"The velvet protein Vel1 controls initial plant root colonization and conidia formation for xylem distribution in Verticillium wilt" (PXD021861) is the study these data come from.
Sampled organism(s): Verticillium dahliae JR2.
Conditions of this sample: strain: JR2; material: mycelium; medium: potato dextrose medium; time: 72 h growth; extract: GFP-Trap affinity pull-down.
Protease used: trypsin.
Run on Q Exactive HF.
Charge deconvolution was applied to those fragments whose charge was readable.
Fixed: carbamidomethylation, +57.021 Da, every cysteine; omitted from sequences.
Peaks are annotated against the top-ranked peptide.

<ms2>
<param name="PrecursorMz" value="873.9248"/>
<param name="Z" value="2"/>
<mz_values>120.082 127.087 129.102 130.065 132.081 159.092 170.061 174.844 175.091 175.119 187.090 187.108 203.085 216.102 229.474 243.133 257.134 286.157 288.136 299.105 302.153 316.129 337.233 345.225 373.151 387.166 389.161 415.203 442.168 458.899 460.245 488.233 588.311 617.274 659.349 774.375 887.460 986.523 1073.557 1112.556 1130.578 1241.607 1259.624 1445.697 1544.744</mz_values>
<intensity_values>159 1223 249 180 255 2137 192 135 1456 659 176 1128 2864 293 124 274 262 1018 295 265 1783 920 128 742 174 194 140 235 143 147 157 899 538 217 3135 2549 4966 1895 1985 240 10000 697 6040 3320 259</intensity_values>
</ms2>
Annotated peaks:
y1 +R: 175.119
y3 +GI: 345.225
y5 +NE: 588.311
y6 +A: 659.349
y7 +D: 774.375
y8 +L: 887.460
y9 +V: 986.523
y10 +S: 1073.557
y11 +G: 1130.578
y12 +E: 1259.624
y13 +W: 1445.697
b2 +AM: 203.085
b3 +V: 302.153
b4 +W: 488.233
b5 +E: 617.274
y11-H2O: 1112.556
y12-H2O: 1241.607
a2: 175.091
internal SV: 187.108
internal VW: 286.157
internal WE-CO: 288.136
internal WE: 316.129
internal WEG: 373.151
Imm-W: 159.092
Peptide: AMVWEGSVLDANEGIR - 0.99
Molecular formula: C75H119N21O25S; Monoisotopic mass: 1745.8407 Da; Precursor error: -3.2 ppm; Explained intensity: 91%; Bond coverage: 12 of 15; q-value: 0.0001; From protein: Citrate synthase (BJF96_g6289, A0A2J8DUW6); Location: 79-94; Order not fixed by the main ion series: A1-M2, N12-E13, G14-I15